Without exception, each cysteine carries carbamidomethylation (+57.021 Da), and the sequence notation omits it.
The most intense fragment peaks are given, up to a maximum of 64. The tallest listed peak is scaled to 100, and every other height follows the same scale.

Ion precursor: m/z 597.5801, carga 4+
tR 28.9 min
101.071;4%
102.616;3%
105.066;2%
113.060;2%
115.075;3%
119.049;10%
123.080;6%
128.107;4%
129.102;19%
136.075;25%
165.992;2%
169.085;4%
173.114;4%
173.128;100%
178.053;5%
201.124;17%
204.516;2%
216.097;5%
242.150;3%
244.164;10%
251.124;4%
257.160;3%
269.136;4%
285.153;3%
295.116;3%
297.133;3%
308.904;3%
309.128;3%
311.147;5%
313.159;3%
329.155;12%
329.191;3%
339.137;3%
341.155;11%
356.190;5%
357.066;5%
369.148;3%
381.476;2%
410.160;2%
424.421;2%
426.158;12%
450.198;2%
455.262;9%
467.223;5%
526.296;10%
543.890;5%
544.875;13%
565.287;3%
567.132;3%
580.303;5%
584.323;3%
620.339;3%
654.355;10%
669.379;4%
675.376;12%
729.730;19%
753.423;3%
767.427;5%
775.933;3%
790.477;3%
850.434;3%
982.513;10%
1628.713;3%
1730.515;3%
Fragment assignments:
244.164  y2 +PK
455.262  y4 +PN
526.296  y5 +A
654.355  y6 +Q
767.427  y7 +I
982.513  y9 +SQ
584.323  y11 2+ +GK
669.379  y13 2+ +VA
675.376  y19 3+
729.730  y20 3+ +Y
201.124  b2 +SI
129.102  y1-H2O
173.128  a2
216.097  SQ internal
242.150  QI internal
257.160  AGK internal
101.071  immonium Q
136.075  immonium Y
Best hit: SIYSQTEKLVAGKSQIQAPNPK (fairly high)
Modified residues: none; Formula: C105H175N29O34; Matched intensity: 58%; Bond coverage: 10 of 21; Protein match: Semenogelin-1 (SEMG1, P04279); Organism: Homo sapiens; Measured neutral mass: 2386.291 Da; Residues whose order the peaks leave open: S1-I2, S4-L9, V10-A11, G12-K13, S14-Q15, P19-N20, P21-K22

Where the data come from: Taxonomy: Homo sapiens. Digested with trypsin. Fragmentation type: HCD.